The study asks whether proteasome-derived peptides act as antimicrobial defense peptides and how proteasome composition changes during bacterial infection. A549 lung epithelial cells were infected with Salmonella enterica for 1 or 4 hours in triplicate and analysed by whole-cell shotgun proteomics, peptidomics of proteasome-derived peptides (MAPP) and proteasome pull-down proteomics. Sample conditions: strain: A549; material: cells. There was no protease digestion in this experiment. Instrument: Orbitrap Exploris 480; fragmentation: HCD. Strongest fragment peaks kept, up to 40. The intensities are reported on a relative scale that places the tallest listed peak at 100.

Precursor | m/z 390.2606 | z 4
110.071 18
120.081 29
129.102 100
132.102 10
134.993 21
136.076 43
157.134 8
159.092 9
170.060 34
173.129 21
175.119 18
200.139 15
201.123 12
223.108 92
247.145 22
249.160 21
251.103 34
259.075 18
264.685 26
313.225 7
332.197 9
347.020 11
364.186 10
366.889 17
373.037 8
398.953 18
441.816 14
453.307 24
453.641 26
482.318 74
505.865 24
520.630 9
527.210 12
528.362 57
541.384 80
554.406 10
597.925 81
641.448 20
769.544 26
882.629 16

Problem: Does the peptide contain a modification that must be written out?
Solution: No, nothing to report.

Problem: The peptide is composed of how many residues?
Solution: The peptide is 13 residues long.

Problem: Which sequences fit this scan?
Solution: {"LSYIAKIKLPKKR": 0.99}

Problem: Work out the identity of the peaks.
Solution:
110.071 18 none
120.081 29 none
129.102 100 none
132.102 10 none
134.993 21 none
136.076 43 imm. Y
157.134 8 none
159.092 9 none
170.060 34 none
173.129 21 a2
175.119 18 y1
200.139 15 internal-AK
201.123 12 b2
223.108 92 internal-SY-CO
247.145 22 none
249.160 21 none
251.103 34 internal-SY
259.075 18 none
264.685 26 y4²⁺
313.225 7 internal-IAK
332.197 9 none
347.020 11 none
364.186 10 b3
366.889 17 none
373.037 8 none
398.953 18 y10³⁺
441.816 14 y7²⁺
453.307 24 y11³⁺
453.641 26 y11³⁺ M+1
482.318 74 y12³⁺
505.865 24 y8²⁺
520.630 9 none
527.210 12 none
528.362 57 y4
541.384 80 y9²⁺
554.406 10 none
597.925 81 y10²⁺
641.448 20 y5
769.544 26 y6
882.629 16 y7

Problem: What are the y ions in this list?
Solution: y1, y4, y5, y6, y7, y8, y9, y10, y11 and y12.